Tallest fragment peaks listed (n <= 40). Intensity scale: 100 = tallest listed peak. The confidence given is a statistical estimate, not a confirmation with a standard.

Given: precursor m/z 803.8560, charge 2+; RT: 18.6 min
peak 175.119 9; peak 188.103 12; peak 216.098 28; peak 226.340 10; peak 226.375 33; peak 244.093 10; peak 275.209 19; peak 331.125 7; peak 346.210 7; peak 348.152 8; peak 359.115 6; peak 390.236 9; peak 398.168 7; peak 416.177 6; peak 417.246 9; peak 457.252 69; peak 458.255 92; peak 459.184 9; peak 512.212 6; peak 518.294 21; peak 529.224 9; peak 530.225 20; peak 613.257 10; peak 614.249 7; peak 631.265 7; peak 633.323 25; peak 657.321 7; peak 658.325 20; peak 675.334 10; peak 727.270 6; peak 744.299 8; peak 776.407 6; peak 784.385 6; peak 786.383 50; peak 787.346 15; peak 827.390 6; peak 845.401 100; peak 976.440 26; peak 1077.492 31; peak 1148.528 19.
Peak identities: 188.103 -> a2+; 216.098 -> b2+; 244.093 -> DQ internal; 331.125 -> b3+; 346.210 -> y3+; 416.177 -> TDQA internal; 417.246 -> y4+; 459.184 -> b4+; 512.212 -> b5-H2O+; 518.294 -> y5+; 530.225 -> b5+; 613.257 -> b6-H2O+; 614.249 -> b6-NH3+; 631.265 -> b6+; 633.323 -> y6+; 744.299 -> b7-H2O+; 827.390 -> y8-H2O+; 845.401 -> y8+; 976.440 -> y9+; 1077.492 -> y10+; 1148.528 -> y11+
Call: NTDQATMPDN[Deamidated]TAAQK [99%]
Chemical formula: C63H103N19O28S
Calculated mass: 1605.6941 Da
Error: +2.1 ppm
Intensity explained: 49%
Bonds covered: 10 of 14
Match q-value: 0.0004
Protein's organism: Homo sapiens
Observed mass: 1605.697 Da

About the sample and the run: Sample origin: Homo sapiens. Protein digestion was performed with trypsin. Which instrument and fragmentation? Orbitrap Exploris 480 and HCD.